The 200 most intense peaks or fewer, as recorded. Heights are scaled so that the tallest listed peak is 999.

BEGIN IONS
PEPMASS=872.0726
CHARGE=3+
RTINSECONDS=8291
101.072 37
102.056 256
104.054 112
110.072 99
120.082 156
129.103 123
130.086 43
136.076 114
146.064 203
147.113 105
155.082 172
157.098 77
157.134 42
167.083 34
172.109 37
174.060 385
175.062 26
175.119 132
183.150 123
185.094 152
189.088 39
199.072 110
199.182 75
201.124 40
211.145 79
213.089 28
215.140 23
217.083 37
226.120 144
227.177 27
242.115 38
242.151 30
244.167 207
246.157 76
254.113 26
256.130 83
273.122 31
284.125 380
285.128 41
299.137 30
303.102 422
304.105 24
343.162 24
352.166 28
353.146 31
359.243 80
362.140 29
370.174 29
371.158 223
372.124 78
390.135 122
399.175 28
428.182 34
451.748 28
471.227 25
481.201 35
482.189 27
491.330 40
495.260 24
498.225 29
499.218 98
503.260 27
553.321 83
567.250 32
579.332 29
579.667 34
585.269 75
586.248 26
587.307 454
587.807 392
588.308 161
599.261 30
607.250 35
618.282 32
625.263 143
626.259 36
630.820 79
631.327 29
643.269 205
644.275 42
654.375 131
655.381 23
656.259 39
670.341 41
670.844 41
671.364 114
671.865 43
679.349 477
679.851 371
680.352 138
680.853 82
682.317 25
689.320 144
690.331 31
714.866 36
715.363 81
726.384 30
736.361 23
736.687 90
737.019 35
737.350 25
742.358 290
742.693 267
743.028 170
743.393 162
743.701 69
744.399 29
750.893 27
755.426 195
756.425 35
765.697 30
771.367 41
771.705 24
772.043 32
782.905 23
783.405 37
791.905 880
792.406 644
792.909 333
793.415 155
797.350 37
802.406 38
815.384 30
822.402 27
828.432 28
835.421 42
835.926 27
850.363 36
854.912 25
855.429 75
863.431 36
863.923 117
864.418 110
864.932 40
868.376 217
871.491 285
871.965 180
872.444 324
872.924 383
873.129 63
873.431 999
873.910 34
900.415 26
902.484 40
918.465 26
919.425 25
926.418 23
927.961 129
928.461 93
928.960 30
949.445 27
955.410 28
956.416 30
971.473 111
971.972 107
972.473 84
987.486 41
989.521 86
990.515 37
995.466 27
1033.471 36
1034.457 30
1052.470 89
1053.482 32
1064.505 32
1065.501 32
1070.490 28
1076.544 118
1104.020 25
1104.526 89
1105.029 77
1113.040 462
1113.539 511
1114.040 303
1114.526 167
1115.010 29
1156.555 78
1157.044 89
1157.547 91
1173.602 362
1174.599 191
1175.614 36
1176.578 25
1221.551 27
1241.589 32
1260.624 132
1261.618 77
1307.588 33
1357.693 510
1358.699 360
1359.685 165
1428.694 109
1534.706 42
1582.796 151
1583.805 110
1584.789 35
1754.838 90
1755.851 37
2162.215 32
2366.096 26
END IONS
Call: (ac)-MESPGESGAGSPGAPSPSSFTTGHLAR
Chance of being right: 99%
Modified residues: acetylation on the N-terminus | Share of listed intensity explained: 65% | Species: Homo sapiens | Order not fixed by the main ion series: G5-E6, G8-A9, P12-G13, G23-H24
Peaks accounted for:
175.119: y1 +R
246.157: y2 +A
359.243: y3 +L
553.321: y5 +GH
654.375: y6 +T
755.426: y7 +T
902.484: y8 +F
451.748: y8++
989.521: y9 +S
495.260: y9++
1076.544: y10 +S
1173.602: y11 +P
587.307: y11++
1260.624: y12 +S
630.820: y12++
1357.693: y13 +P
679.349: y13++
714.866: y14++ +A
1582.796: y16 +PG
791.905: y16++
835.421: y17++ +S
863.923: y18++ +G
927.961: y20++ +GA
971.473: y21++ +S
1064.505: y23++ +GE
1113.040: y24++ +P
742.358: y24+++
1156.555: y25++ +S
771.367: y25+++
174.060: b1 +(ac)-M
303.102: b2 +E
390.135: b3 +S
670.341: y13-H2O++
670.844: y13-NH3++
782.905: y16-H2O++
855.429: y18-NH3++
1104.020: y24-H2O++
1104.526: y24-NH3++
372.124: b3-H2O
146.064: a1
362.140: a3
155.082: internal PG
157.098: internal SP-CO
167.083: internal SP-H2O
185.094: internal SP
189.088: internal ES-CO
199.072: internal ES-H2O
217.083: internal ES
226.120: internal PGA
242.115: internal SPG
256.130: internal APS
273.122: internal SGAG
284.125: internal PGE
299.137: internal GSPG
371.158: internal ESPG
428.182: internal PGESG
499.218: internal PGESGA
102.056: Imm-E
104.054: Imm-M
110.072: Imm-H
120.082: Imm-F
175.062: b1 isotope
285.128: internal PGE isotope
304.105: b2 isotope
587.807: y11++ isotope
588.308: y11++ 2nd isotope
631.327: y12++ isotope
655.381: y6 isotope
679.851: y13++ isotope
680.352: y13++ 2nd isotope
680.853: y13++ 3rd isotope
742.693: y24+++ isotope
743.028: y24+++ 2nd isotope
756.425: y7 isotope
771.705: y25+++ isotope
772.043: y25+++ 2nd isotope
783.405: y16-H2O++ isotope
792.406: y16++ isotope
792.909: y16++ 2nd isotope
793.415: y16++ 3rd isotope
835.926: y17++ isotope
864.418: y18++ isotope
928.461: y20++ isotope
928.960: y20++ 2nd isotope
971.972: y21++ isotope
972.473: y21++ 2nd isotope
1105.029: y24-NH3++ isotope
1113.539: y24++ isotope
1114.040: y24++ 2nd isotope
1174.599: y11 isotope
1261.618: y12 isotope
1358.699: y13 isotope
1583.805: y16 isotope

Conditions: Taxonomy: Homo sapiens. Recorded for this sample: material: cell line; clinical group: cervical cancer; strain: ME180C13. The proteins had been digested by trypsin. Precursors were fragmented using HCD.